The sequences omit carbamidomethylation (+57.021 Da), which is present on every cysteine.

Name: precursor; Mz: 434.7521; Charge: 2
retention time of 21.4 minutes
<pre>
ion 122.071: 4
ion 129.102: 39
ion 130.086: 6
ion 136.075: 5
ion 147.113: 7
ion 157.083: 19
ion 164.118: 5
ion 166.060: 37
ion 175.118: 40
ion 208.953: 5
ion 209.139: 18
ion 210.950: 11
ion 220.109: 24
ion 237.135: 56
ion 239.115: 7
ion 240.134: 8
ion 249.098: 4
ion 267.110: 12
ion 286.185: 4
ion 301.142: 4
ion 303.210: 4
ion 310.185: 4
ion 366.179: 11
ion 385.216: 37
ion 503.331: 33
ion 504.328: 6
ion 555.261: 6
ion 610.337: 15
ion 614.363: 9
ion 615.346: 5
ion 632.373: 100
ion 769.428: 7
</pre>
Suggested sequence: VHESIKR [98%]
Chemical formula: C37H65N13O11 | Calculated monoisotopic mass: 867.4926 Da | Precursor error: -3.5 ppm | Share of listed intensity explained: 63% | Cleavages seen: 5 of 6 | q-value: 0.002 | Source protein: Ryanodine receptor 2 (Ryr2, B0LPN4) | Measured neutral mass: 867.490 Da | Order not fixed by the main ion series: S4-I5
Identified fragments: y1 = 175.12; y2 = 303.21; y4 = 503.33; y5 = 632.37; y6 = 769.43; y6^2 = 385.22; b2 = 237.14; b3 = 366.18; y2-17 = 286.19; y5-18 = 614.36; y5-17 = 615.35; a2 = 209.14; int(HE-28) = 239.12; int(HE-18) = 249.10; int(HE) = 267.11

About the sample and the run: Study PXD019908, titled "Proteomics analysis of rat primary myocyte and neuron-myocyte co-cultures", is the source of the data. Organism of origin: Rattus norvegicus. The sample was digested using trypsin. These spectra were measured on Q Exactive.